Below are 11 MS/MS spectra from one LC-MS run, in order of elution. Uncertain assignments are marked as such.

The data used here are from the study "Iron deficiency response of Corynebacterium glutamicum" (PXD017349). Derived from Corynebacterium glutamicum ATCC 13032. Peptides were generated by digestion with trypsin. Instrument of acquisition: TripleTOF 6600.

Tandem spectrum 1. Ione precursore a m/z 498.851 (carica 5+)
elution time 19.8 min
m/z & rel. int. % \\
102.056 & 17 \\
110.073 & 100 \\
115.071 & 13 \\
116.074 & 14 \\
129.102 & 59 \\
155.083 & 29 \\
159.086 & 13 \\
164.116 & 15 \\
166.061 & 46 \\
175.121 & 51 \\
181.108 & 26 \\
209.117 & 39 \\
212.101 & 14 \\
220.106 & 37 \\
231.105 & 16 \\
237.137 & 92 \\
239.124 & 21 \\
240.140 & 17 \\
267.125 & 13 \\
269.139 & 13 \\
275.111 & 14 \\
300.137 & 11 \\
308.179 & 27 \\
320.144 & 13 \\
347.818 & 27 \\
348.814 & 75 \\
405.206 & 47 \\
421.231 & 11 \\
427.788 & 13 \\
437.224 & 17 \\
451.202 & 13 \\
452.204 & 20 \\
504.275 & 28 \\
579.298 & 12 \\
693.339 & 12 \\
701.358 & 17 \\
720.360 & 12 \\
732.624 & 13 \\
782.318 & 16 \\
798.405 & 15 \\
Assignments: 110.073 is immonium H; 237.137 is b2; 175.121 is y1; 405.206 is y3; 504.275 is y4; 102.056 is immonium E; 701.358 is y7-H2O; 798.405 is y8-H2O
Leading candidate: VHAEQKPSEHTTELSPGGTVTER (0.60) / anything else (0.40)

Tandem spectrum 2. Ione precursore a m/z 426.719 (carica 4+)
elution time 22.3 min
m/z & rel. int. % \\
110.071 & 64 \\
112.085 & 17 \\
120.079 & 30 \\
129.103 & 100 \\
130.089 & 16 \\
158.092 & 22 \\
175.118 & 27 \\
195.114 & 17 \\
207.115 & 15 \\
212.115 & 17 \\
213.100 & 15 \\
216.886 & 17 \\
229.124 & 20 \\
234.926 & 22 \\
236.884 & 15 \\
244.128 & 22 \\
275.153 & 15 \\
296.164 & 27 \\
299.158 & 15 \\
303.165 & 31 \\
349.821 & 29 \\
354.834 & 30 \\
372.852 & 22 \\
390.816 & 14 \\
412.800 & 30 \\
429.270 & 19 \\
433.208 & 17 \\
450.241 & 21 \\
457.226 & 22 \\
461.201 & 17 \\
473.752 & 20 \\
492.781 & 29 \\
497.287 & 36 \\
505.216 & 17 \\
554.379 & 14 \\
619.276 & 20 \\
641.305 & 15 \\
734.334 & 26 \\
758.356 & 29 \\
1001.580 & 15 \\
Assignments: 110.071 is immonium H; 120.079 is immonium F; 758.356 is b6; 175.118 is y1; 158.092 is y1-NH3; 457.226 is b3; 450.241 is y4; 229.124 is y2-NH3; 473.752 is y9^2; 112.085 is immonium R-NH3; 433.208 is y4-NH3
Leading candidate: RYHSVDPAEKAFGAR (0.90)
PTMs: none | Elemental formula: C75H114N24O22 | Source protein: 2-methylcitrate dehydratase 2 (prpD2, Q8NSL3)

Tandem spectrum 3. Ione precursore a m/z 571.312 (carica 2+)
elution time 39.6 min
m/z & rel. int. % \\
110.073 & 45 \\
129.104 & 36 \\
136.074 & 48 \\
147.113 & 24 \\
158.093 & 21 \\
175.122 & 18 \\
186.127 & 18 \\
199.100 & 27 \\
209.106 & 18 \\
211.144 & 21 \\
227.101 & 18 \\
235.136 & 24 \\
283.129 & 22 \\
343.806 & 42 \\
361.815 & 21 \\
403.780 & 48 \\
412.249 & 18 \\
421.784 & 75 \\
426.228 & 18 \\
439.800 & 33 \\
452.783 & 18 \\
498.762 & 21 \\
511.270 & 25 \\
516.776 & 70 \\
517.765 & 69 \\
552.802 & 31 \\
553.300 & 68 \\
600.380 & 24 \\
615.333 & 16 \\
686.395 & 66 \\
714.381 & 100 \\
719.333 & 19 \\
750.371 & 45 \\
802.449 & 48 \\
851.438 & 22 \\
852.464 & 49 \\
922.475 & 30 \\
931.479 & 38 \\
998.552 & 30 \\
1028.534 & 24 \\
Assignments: 802.449 is y7; 931.479 is y8; 1028.534 is y9; 600.380 is y5; 158.093 is y1-NH3; 211.144 is b2; 175.122 is y1
Leading candidate: IPESDIQAIR (0.90)
PTMs: none | Elemental formula: C49H84N14O17 | Source protein: DNA primase (dnaG, Q8NND6)

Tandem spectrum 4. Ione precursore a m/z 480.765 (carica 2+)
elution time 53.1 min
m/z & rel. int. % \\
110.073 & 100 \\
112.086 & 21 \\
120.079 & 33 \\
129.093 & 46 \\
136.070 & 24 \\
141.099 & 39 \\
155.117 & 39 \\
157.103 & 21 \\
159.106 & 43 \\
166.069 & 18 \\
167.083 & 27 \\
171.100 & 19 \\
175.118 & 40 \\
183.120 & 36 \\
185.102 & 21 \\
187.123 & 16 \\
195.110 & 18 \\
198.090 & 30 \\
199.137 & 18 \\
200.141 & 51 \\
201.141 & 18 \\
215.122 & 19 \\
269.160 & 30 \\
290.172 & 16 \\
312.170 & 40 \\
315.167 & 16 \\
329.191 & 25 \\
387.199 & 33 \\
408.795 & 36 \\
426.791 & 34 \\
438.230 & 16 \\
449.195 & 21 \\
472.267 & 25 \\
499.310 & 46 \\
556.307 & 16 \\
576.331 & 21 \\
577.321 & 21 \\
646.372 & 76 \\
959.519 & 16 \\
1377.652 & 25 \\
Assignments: 646.372 is y6; 312.170 is y3-NH3; 175.118 is y1; 120.079 is immonium F; 198.090 is b3-H2O; 329.191 is y3; 112.086 is immonium R-NH3; 315.167 is b4
Leading candidate: GASVFGLPGR (0.90)
PTMs: none | Elemental formula: C43H69N13O12 | Source protein: 2-methylcitrate dehydratase 2 (prpD2, Q8NSL3)

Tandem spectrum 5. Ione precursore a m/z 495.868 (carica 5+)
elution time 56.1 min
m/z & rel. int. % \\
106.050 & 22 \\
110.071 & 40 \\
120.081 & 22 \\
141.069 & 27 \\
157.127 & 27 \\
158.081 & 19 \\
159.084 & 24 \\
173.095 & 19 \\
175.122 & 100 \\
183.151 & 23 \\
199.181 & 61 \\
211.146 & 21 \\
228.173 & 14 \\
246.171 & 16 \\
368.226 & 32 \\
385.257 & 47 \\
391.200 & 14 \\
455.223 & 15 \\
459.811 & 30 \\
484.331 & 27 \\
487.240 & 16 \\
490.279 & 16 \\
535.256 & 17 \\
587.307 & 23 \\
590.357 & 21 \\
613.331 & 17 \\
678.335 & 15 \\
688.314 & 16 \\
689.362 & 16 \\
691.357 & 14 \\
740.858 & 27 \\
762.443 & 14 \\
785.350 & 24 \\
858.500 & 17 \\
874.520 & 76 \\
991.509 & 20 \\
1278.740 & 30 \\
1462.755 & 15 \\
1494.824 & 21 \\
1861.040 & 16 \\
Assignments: 175.122 is y1; 874.520 is y8; 199.181 is a2; 385.257 is y3; 110.071 is immonium H; 368.226 is y3-NH3; 1278.740 is y11; 484.331 is y4; 183.151 is PL-CO internal; 120.081 is immonium F; 211.146 is PL internal; 1494.824 is y13; 490.279 is PGHVV internal
Leading candidate: LLADPEADRTDFTRPGHVVPLR (0.90)
PTMs: none | Elemental formula: C109H175N33O33 | Source protein: Riboflavin biosynthesis protein RibBA (ribBA, Q8NQ52)

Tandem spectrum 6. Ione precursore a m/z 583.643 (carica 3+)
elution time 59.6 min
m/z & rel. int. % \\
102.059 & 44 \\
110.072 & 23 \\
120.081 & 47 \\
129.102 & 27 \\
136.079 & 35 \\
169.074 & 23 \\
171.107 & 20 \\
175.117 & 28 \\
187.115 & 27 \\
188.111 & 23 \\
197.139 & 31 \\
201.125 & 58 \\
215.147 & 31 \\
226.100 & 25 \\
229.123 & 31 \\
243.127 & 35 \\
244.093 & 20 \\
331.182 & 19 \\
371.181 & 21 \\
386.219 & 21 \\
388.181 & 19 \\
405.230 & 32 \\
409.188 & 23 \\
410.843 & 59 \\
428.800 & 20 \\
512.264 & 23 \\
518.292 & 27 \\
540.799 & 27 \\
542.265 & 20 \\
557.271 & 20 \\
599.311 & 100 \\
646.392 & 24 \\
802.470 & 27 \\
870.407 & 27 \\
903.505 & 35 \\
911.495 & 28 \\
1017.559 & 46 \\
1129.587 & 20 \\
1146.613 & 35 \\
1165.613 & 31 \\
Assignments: 201.125 is a2; 120.081 is immonium F; 1017.559 is y9; 1146.613 is y10; 229.123 is b2; 175.117 is y1; 518.292 is y4; 802.470 is y7; 646.392 is y5; 1129.587 is y10-NH3; 388.181 is y3-NH3
Leading candidate: VEGFGLENTGVKLTER (0.90)
PTMs: none | Elemental formula: C76H125N21O26 | Source protein: Dihydrolipoyl dehydrogenase (lpd, Q8NTE1)

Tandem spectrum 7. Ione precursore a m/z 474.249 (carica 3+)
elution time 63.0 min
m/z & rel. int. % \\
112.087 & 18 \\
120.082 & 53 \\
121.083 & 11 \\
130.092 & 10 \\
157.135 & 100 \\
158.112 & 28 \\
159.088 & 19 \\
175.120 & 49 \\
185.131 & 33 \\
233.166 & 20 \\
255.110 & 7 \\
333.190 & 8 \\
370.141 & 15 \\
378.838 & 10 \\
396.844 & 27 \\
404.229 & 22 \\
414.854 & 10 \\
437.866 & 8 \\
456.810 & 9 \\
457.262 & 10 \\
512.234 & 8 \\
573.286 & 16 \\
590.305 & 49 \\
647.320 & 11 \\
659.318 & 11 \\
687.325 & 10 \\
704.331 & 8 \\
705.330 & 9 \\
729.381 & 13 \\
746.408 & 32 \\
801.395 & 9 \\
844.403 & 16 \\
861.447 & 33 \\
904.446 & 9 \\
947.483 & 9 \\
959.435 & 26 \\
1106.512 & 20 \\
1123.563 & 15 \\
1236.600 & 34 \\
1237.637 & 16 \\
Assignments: 157.135 is a2; 120.082 is immonium F; 590.305 is y5; 175.120 is y1; 1236.600 is y10; 861.447 is y7; 185.131 is b2; 746.408 is y6; 959.435 is y8-NH3; 404.229 is y4; 1106.512 is y9-NH3; 112.087 is immonium R-NH3; 844.403 is y7-NH3; 573.286 is y5-NH3; 729.381 is y6-NH3; 121.083 is immonium F isotope; 333.190 is y3
Leading candidate: AILFDDRWASAR (0.99)
PTMs: none | Elemental formula: C64H97N19O18 | Source protein: 3-oxoacyl-(Acyl-carrier-protein) synthase (Cgl0836, Q8NS46)

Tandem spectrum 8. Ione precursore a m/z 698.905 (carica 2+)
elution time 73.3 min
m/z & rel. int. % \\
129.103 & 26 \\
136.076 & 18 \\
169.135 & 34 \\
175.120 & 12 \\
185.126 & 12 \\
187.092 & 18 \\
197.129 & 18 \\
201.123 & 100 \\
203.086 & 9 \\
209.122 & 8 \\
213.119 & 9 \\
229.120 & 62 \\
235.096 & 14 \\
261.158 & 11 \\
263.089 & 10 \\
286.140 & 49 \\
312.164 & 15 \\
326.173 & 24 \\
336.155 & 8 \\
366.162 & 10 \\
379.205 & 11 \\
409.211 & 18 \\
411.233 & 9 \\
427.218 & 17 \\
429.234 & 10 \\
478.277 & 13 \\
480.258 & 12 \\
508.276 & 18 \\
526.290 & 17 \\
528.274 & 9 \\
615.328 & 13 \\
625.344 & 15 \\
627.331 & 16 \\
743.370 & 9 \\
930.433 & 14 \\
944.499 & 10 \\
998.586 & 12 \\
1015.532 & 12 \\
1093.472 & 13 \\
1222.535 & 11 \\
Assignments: 201.123 is a2; 229.120 is b2; 286.140 is b3; 129.103 is y1-H2O; 326.173 is PVE internal; 427.218 is PVET internal; 526.290 is PVETV internal; 998.586 is y9; 261.158 is y2; 429.234 is VETV internal
Leading candidate: DIGLPVETVVINK (0.90)
PTMs: none | Elemental formula: C63H109N15O20 | Source protein: Fructose-1-phosphate kinase and related fructose-6-phosphate kinase (PfkB) (Cgl1935, Q8NP81)

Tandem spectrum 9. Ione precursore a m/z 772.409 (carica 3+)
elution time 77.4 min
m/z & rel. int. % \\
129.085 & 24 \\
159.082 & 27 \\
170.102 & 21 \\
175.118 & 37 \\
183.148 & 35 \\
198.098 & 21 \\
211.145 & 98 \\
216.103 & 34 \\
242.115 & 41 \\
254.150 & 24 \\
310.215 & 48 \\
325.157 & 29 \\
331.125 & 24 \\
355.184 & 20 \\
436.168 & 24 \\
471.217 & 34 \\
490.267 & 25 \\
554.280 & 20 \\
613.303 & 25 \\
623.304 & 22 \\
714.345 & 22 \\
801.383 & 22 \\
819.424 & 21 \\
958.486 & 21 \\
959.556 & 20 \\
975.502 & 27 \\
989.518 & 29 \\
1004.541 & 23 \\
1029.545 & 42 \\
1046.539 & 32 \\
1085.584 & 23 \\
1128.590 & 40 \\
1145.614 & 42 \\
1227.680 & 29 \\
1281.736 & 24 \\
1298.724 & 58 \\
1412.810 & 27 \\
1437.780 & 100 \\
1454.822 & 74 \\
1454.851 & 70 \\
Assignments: 1437.780 is y14-NH3; 1454.822 is y14; 1145.614 is y11; 1029.545 is y10-NH3; 1128.590 is y11-NH3; 175.118 is y1; 1046.539 is y10; 1227.680 is y12-NH3; 975.502 is y9; 331.125 is b3; 958.486 is y9-NH3
Leading candidate: TNDGTGTTIPLVVANMTAVAGRR (0.90)
PTMs: none | Elemental formula: C96H167N31O33S | Source protein: GMP reductase (guaB1, Q8NM99)

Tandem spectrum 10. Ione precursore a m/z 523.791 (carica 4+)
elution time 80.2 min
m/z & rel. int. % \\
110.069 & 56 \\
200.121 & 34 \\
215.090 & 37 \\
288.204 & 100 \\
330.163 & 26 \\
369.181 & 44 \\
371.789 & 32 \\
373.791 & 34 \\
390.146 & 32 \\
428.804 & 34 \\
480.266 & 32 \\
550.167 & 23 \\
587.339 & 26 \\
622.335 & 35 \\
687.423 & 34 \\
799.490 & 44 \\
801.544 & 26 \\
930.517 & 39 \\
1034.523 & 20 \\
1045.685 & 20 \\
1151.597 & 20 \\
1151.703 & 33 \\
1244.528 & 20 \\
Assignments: 288.204 is y2; 110.069 is immonium H; 799.490 is y7; 587.339 is y5
Leading candidate: AAGVDVLTGGTDVHLVLADLR (0.60) / anything else (0.40)

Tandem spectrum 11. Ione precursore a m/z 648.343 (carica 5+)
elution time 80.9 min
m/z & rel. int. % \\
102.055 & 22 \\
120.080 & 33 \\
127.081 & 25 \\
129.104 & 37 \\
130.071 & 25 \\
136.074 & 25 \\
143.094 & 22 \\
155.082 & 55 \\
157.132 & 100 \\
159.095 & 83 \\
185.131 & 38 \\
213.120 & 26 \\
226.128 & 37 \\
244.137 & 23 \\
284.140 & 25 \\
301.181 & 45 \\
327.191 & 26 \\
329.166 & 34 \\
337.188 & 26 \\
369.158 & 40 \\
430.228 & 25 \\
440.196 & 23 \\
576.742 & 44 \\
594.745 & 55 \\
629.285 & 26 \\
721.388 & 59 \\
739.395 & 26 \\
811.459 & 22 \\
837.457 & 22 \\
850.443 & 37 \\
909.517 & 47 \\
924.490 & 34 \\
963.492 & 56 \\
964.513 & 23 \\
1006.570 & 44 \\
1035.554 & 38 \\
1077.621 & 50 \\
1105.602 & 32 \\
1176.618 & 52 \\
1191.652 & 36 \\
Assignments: 157.132 is a2; 721.388 is y6; 1176.618 is y11; 301.181 is y3; 185.131 is b2; 850.443 is y7; 1105.602 is y10; 136.074 is immonium Y; 430.228 is y4; 102.055 is immonium E
Leading candidate: AIPGLSVLRPADANETAQAWAAALEYKEGPK (0.60) / anything else (0.40)